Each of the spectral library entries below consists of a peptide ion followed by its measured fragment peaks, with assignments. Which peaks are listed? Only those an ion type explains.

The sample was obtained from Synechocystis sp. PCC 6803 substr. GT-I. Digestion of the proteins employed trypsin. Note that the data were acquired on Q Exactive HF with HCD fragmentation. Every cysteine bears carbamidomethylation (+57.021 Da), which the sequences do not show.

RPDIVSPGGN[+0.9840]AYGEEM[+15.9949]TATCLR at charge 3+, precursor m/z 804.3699
175.119 / 0.12 y1
187.071 / 0.09 internal N[+0.9840]A
221.092 / 0.07 internal YG
254.161 / 0.09 b2
288.203 / 0.08 y2
327.130 / 0.18 internal PGGN[+0.9840]
350.135 / 0.08 internal N[+0.9840]AY
369.188 / 0.08 b3
398.168 / 0.14 internal PGGN[+0.9840]A
448.234 / 0.19 y3
482.271 / 0.09 b4
497.750 / 0.09 b10^2
533.270 / 0.08 b11^2
549.281 / 0.38 y4
581.341 / 0.39 b5
620.318 / 0.31 y5
650.363 / 0.16 b6-H2O
664.785 / 0.07 y11-H2O^2
668.373 / 0.64 b6
673.789 / 0.15 y11^2
703.355 / 0.07 y6-H2O
721.366 / 0.43 y6
822.447 / 0.10 b8
868.401 / 0.27 y7
872.370 / 0.11 y16^2
879.469 / 0.21 b9
933.447 / 0.19 y8-CH4SO
994.494 / 0.36 b10
997.442 / 0.26 y8
1065.532 / 1.00 b11
1119.509 / 0.26 y10-CH4SO
1126.488 / 0.13 y9
1165.500 / 0.09 y10-H2O
1183.508 / 0.48 y10
1200.600 / 0.09 a12
1228.596 / 0.27 b12
1282.578 / 0.12 y11-CH4SO
1285.617 / 0.09 b13
1346.573 / 0.21 y11
1414.661 / 0.13 b14
Est. probability: 99%

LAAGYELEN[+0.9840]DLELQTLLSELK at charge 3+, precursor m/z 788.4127
185.129 / 0.20 b2
215.139 / 0.14 internal TL
242.150 / 0.17 internal LQ
243.134 / 0.25 internal EL
260.197 / 0.33 y2
473.189 / 0.16 internal LEN[+0.9840]D
476.274 / 0.54 y4
589.356 / 0.63 y5
605.293 / 0.29 b6
702.440 / 0.44 y6
718.379 / 0.18 b7
803.488 / 1.00 y7
847.421 / 0.22 b8
913.540 / 0.20 y8-H2O
914.524 / 0.29 y8-NH3
931.547 / 0.73 y8
1044.634 / 0.41 y9
1077.474 / 0.41 b10
1173.670 / 0.18 y10
1190.556 / 0.16 b11
1319.602 / 0.30 b12
Est. probability: 95%